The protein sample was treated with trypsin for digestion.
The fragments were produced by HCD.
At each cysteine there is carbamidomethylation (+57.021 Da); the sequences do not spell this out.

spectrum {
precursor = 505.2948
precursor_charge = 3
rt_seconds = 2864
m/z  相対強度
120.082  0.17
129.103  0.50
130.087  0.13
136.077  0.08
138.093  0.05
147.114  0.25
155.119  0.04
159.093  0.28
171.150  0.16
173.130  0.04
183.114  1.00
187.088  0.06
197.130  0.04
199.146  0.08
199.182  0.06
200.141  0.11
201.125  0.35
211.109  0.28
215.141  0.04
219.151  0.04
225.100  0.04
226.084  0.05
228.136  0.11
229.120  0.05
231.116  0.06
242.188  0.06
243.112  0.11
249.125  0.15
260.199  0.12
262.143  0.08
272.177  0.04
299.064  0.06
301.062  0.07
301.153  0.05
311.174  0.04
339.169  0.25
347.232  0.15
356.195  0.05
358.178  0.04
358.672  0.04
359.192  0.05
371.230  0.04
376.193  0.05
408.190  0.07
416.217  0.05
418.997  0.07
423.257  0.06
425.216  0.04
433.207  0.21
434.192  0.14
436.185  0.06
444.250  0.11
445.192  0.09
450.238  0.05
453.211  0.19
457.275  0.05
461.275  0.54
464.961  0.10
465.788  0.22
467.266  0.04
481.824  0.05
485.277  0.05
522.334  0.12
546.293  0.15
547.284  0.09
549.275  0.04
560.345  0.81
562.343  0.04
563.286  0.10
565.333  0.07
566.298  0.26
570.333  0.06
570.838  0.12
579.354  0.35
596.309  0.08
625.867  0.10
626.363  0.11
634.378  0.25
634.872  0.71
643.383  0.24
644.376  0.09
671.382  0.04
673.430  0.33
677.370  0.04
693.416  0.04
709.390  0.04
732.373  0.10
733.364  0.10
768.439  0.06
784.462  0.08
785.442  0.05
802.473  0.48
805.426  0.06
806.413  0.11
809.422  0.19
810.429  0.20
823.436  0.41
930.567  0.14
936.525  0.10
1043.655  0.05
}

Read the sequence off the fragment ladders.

Precursor record: m/z 505.2948 | charge 3+ | neutral mass 1512.863 Da.

y series, C-terminal residue first, counted from water plus a proton (19.018):
y1 147.114: +128.096 = K
y2 260.199: +113.085 = L/I
y3 347.232: +87.033 = S
y4 461.275: +114.043 = N
y5 560.345: +99.070 = V
y6 673.430: +113.085 = L/I
y7 802.473: +129.043 = E
y8 930.567: +128.094 = K
y9 1043.655: +113.088 = L/I
MH+ - last y ion: 470.21 = a stretch that the mass alone does not identify

The steps fix [470.21]LKELVNSLK, where a mass stands for residues that they leave open. Mass does not tell L from I, so L stands for either.

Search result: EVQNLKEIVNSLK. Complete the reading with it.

470.21 Da is EVQN, whose residues add up to 470.213.
Calculated mass 1512.851 Da; observed 1512.863 Da.

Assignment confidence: 99%
Peak labels:
560.345: y5
634.872: y11-NH3²⁺
461.275: y4
129.103: y1-H2O
802.473: y7
823.436: b7-H2O
579.354: y10²⁺
201.125: a2
673.430: y6
211.109: b2-H2O
566.298: b5-H2O
147.114: y1
634.378: y11-H2O²⁺
339.169: b3-H2O
643.383: y11²⁺
465.788: y8²⁺
453.211: b4-H2O
347.232: y3
930.567: y8
130.087: y1-NH3
570.838: y10-NH3²⁺
522.334: y9²⁺
260.199: y2
200.141: internal VQ-CO
444.250: y4-NH3
243.112: internal QN
228.136: internal VQ
936.525: b8-H2O
784.462: y7-H2O
242.188: y2-H2O
485.277: internal NLKE
229.120: b2
1043.655: y9
785.442: y7-NH3
301.153: internal VNS
356.195: internal QNL
457.275: y8-NH3²⁺
371.230: internal LKE